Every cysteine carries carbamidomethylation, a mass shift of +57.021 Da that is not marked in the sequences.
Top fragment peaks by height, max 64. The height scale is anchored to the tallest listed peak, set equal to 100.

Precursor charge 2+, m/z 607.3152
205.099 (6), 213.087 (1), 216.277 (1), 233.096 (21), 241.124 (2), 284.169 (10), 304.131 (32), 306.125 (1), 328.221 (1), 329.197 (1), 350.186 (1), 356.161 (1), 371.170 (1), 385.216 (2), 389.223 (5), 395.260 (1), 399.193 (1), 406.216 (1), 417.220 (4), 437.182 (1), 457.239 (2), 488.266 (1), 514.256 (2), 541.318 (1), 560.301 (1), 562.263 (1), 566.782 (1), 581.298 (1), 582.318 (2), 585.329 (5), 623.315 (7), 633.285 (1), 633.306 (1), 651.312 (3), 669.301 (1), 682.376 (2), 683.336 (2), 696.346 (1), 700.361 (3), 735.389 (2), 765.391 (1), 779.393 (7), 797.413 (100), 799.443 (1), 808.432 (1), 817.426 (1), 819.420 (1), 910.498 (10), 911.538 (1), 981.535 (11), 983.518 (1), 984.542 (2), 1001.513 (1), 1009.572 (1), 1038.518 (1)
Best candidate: TMAIPDSLTHK
Reliability: high
Mods: none
Calculated mass: 1212.6173 Da
Mass error: -1.2 ppm
Intensity explained: 80%
Taxon: Caulobacter vibrioides
Assigned peaks: 205.099 a2, 213.087 internal PD, 233.096 b2, 284.169 y2, 304.131 b3, 385.216 y3, 389.223 a4, 417.220 b4, 585.329 y5, 651.312 internal PDSLTH, 683.336 y6-NH3, 700.361 y6, 779.393 y7-H2O, 797.413 y7, 910.498 y8, 981.535 y9

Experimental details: The sample material stems from Caulobacter vibrioides NA1000. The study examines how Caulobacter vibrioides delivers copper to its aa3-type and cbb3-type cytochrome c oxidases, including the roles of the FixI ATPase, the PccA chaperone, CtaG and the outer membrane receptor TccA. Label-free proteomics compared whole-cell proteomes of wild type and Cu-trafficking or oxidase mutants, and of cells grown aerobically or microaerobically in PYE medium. Conditions of this sample: strain: NA1000; material: whole cells. The proteins were cleaved with trypsin. Instrument = timsTOF Pro.